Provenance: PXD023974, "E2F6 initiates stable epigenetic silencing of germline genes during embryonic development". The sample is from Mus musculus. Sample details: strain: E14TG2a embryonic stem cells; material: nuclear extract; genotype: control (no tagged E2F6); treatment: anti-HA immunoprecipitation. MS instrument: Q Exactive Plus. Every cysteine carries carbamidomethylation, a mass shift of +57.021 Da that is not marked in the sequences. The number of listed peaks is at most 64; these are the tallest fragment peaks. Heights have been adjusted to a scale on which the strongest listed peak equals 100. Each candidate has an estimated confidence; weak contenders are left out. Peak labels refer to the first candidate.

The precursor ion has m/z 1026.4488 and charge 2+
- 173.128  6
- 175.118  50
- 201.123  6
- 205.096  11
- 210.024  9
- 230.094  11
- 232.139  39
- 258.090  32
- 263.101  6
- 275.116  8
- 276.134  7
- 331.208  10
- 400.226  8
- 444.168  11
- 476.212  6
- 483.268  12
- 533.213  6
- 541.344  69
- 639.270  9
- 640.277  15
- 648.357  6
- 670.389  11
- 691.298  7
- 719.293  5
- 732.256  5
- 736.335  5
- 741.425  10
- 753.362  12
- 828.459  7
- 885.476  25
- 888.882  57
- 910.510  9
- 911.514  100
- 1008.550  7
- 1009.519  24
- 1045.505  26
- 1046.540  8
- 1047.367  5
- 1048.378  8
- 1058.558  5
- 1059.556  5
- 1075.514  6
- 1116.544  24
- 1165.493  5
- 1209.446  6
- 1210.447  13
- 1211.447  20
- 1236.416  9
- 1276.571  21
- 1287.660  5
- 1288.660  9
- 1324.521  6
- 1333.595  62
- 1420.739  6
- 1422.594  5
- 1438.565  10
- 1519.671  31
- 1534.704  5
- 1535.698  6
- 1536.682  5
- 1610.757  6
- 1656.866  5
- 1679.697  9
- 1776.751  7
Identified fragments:
- y1 +R, 175.118
- y2 +G, 232.139
- y3 +V, 331.208
- y5 +PL, 541.344
- y6 +E, 670.389
- y7 +A, 741.425
- y8 +S, 828.459
- y9 +G, 885.476
- y10 +C, 1045.505
- y11 +A, 1116.544
- y12 +C, 1276.571
- y13 +G, 1333.595
- y14 +W, 1519.671
- y15 +C, 1679.697
- y16 +P, 1776.751
- y16++, 888.882
- b2 +FG, 205.096
- b3 +A, 276.134
- b5 +PC, 533.213
- b6 +W, 719.293
- a6, 691.298
- int(PC-CO), 230.094
- int(PC), 258.090
- int(PCW), 444.168
- int(PCWGCA), 732.256
Possible sequences: {"FGAPCWGCACGSAEPLVGR": 0.99}
Formula: C87H130N26O26S3 | Precursor mass error: +0.9 ppm | Intensity explained: 57% | From protein: Nuclear receptor subfamily 0 group B member 1 (Nr0b1, Q61066) | Location: 101-119 | Organism: Mus musculus | Neutral mass: 2050.883 Da | Residues whose order the peaks leave open: F1-G2, P15-L16